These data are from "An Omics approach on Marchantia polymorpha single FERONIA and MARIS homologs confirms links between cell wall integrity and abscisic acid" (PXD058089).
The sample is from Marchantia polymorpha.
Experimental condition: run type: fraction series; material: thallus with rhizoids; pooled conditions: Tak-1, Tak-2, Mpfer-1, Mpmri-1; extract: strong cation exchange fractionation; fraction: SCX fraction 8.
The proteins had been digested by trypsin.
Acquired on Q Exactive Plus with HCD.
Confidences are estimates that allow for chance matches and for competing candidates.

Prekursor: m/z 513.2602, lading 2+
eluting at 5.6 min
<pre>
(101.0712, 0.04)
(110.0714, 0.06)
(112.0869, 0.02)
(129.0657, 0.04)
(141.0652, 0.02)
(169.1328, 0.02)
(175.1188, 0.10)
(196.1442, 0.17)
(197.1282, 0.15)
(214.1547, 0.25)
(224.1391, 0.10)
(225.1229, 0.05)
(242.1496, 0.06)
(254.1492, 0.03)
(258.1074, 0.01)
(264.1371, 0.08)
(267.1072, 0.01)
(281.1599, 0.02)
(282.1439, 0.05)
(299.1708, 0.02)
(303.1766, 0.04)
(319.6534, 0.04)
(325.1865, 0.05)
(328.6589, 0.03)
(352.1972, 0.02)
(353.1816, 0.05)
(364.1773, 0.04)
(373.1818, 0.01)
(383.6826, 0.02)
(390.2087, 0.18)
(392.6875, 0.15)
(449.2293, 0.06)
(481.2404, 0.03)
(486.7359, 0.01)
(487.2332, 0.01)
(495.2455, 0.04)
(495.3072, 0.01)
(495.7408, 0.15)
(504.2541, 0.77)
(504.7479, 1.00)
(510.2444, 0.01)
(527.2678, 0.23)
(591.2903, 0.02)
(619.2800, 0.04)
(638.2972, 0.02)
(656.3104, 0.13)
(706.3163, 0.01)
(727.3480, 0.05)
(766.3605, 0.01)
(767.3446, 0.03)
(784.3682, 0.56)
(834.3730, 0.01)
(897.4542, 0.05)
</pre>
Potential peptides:
1. QLGAEHSQR | confident
Formula: C41H68N16O15
Calculated monoisotopic mass: 1024.5050 Da
Share of listed intensity explained: 87%
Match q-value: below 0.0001
Source protein: pyruvate dehydrogenase (acetyl-transferring) (AXG93_1112s1030, A0A176WAH0)
Location: 214-222
Species: Marchantia polymorpha
Observed mass: 1024.506 Da
Order not shown by the fragments: none
Marked peaks:
ion	m/z
y1	175.12
y2	303.18
y3	390.21
y4	527.27
y4 2+	264.14
y5	656.31
y5 2+	328.66
y6	727.35
y6 2+	364.18
y7	784.37
y7 2+	392.69
y8	897.45
y8 2+	449.23
b2	242.15
b3	299.17
y3-NH3	373.18
y4-NH3	510.24
y5-H2O	638.30
y5-H2O 2+	319.65
y7-H2O	766.36
y7-NH3	767.34
y7-H2O 2+	383.68
b2-H2O	224.14
b2-NH3	225.12
b3-H2O	281.16
b3-NH3	282.14
b4-H2O	352.20
b4-NH3	353.18
b5-H2O	481.24
b6-NH3	619.28
b7-NH3	706.32
b8-NH3	834.37
a1	101.07
a2	214.15
prec-H2O 2+	504.25
prec-NH3 2+	504.75
int GA	129.07
int GAE	258.11
int EH	267.11
imm. H	110.07
imm. R-NH3	112.09